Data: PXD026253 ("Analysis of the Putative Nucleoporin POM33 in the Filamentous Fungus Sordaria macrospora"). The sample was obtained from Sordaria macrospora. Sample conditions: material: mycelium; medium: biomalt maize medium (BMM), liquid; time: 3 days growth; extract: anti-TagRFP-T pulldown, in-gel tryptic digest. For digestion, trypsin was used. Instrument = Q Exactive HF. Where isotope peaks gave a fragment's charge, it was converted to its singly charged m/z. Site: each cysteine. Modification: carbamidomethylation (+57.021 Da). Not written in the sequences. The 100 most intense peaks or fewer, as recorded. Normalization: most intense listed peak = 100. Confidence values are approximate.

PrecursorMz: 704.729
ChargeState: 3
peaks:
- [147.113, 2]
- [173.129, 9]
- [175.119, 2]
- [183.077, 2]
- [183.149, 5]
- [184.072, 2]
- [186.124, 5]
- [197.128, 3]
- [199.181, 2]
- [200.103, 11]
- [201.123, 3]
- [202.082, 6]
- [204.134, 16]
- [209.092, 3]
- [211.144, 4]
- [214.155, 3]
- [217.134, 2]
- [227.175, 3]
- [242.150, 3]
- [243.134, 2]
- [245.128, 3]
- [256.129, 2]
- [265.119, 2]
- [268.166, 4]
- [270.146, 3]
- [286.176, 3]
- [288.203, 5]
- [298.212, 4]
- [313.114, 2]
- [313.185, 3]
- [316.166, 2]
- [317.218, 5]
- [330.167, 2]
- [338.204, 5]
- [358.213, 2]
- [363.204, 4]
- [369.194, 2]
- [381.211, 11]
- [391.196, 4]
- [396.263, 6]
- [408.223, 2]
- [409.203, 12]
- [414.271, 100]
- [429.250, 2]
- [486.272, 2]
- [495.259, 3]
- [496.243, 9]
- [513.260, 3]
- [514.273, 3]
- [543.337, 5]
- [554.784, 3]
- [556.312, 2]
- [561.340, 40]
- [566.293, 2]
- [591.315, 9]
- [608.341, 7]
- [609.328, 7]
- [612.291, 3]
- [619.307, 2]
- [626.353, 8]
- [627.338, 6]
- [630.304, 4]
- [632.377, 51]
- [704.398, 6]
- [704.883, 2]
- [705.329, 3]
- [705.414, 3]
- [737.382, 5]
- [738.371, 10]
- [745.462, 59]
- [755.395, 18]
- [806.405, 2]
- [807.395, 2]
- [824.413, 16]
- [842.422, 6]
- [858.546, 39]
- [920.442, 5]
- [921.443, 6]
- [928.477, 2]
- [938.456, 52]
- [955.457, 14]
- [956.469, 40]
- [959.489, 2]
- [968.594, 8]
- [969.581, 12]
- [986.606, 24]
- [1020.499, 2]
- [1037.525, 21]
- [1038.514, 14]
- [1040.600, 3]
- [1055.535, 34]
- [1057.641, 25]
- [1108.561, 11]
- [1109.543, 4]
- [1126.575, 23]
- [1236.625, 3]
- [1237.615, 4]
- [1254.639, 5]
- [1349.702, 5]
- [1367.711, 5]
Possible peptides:
#1 QPSISIESNVAQLLAFPLGK (near certain, 99%)
Mods: none
Elemental formula: C96H158N24O29
Calculated monoisotopic mass: 2111.1627 Da
Bonds covered: 14 of 19
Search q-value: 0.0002
Neutral mass: 2111.165 Da
Residues whose order the peaks leave open: Q1-I6
Fragment annotation: 414.27 [y4] | 745.46 [y7] | 938.46 [b9-18] | 632.38 [y6] | 956.47 [b9] | 561.34 [y5] | 858.55 [y8] | 1055.54 [b10] | 1057.64 [y10] | 986.61 [y9] | 1126.58 [b11] | 1037.53 [b10-18] | 755.40 [b7] | 824.41 [b8-18] | 204.13 [y2] | 1038.51 [b10-17] | 969.58 [y9-17] | 200.10 [AQ internal] | 1108.56 [b11-18] | 738.37 [b7-17] | 173.13 [SI-28 internal] | 496.24 [b5-17] | 626.35 [b6] | 609.33 [b6-17] | 608.34 [b6-18] | 842.42 [b8] | 202.08 [SN internal] | 396.26 [y4-18] | 627.34 [PSISIE internal] | 317.22 [y3] | 1349.70 [b13-18] | 183.15 [PL-28 internal] | 1367.71 [b13] | 1254.64 [b12] | 737.38 [b7-18] | 186.12 [y2-18] | 1109.54 [b11-17] | 1237.62 [b12-17] | 268.17 [PLG internal] | 211.14 [PL internal] | 298.21 [LLA internal] | 1236.63 [b12-18] | 313.19 [AQL internal] | 227.18 [LL internal] | 214.16 [QL-28 internal] | 201.12 [SI internal] | 242.15 [QL internal] | 495.26 [b5-18] | 209.09 [b2-17] | 245.13 [FP internal] | 199.18 [LL-28 internal] | 408.22 [b4-18] | 147.11 [y1] | 316.17 [AFP internal] | 928.48 [a9] | 429.25 [LAFP internal] | 330.17 [SIE internal] | 358.21 [FPL internal] | 217.13 [FP-28 internal] | 184.07 [SN-18 internal] | 243.13 [IE internal]